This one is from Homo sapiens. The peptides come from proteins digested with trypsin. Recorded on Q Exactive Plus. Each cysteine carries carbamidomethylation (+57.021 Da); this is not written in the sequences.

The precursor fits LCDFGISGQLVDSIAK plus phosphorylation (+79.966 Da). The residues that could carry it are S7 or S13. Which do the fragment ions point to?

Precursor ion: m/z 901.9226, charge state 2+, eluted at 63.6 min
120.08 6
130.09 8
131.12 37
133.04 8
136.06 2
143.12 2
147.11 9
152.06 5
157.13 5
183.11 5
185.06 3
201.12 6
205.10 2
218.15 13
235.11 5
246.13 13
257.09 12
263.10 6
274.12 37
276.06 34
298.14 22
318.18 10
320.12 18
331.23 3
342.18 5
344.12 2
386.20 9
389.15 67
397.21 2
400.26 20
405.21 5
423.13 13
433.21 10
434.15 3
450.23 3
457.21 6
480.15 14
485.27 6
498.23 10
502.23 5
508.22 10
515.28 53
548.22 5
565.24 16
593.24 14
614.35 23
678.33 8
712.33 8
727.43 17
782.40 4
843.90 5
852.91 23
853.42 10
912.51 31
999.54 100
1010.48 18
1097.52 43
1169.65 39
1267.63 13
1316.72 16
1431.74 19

LCDFGISGQLVDS(+79.97)IAK, modified at S13. A fit to y4 at 498.23, y6 at 712.33 and y9 at 1010.48 is obtained with S13 and not with S7.

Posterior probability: 99%
Fragment ions:
120.08 F immonium
130.09 y1-NH3
133.04 C(cam) immonium
147.11 y1
201.12 y2-NH3
205.10 internal FG
218.15 y2
235.11 internal DF-CO
246.13 a2
263.10 internal DF
274.12 b2
276.06 internal CD
318.18 internal FGI
320.12 internal DFG
331.23 y3
386.20 internal ISGQ
389.15 b3
400.26 y4-H3PO4
405.21 internal FGIS
423.13 internal CDF
433.21 internal DFGI
480.15 internal CDFG
498.23 y4
515.28 y5-H3PO4
565.24 a5
593.24 b5
614.35 y6-H3PO4
712.33 y6
727.43 y7-H3PO4
912.51 y9-H3PO4
999.54 y10-H3PO4
1010.48 y9
1097.52 y10
1169.65 y12-H3PO4
1267.63 y12
1316.72 y13-H3PO4
1431.74 y14-H3PO4